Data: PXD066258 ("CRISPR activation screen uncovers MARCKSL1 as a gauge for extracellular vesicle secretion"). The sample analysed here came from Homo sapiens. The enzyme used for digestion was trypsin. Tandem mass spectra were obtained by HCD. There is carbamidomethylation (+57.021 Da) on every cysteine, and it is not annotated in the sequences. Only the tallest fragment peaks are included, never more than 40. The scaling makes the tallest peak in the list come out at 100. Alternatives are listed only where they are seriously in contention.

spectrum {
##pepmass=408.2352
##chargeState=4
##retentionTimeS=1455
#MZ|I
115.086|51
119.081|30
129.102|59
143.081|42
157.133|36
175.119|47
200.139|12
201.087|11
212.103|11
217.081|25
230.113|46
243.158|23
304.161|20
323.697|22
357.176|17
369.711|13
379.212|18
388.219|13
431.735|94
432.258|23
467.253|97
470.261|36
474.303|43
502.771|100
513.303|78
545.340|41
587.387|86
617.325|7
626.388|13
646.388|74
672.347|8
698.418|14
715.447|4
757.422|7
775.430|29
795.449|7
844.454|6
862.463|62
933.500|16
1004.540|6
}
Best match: AKEALIAASETLKER
Match probability: 99%
PTMs: none
Elemental formula: C70H124N20O24
Monoisotopic mass: 1628.9097 Da
Error: +1.2 ppm
Share of listed intensity explained: 72%
Source protein: Structural maintenance of chromosomes protein 4 (SMC4, Q9NTJ3)
Residues: 523-537
Organism: Homo sapiens
Observed mass: 1628.912 Da
Residues the ladder does not order: A1-K2, E3-L5
Ion assignments: int AA-CO (115.086), int AA (143.081), y1 (175.119), b2 (200.139), int EA (201.087), int AAS-H2O (212.103), int SE (217.081), int AAS (230.113), y2 (304.161), y5^2 (323.697), y6-H2O^2 (379.212), y6^2 (388.219), y7^2 (431.735), y3 (432.258), y8^2 (467.253), y9^2 (502.771), b5 (513.303), y4 (545.340), b6 (626.388), y5 (646.388), y6-H2O (757.422), y6 (775.430), y7-H2O (844.454), y7 (862.463), y8 (933.500), y9 (1004.540)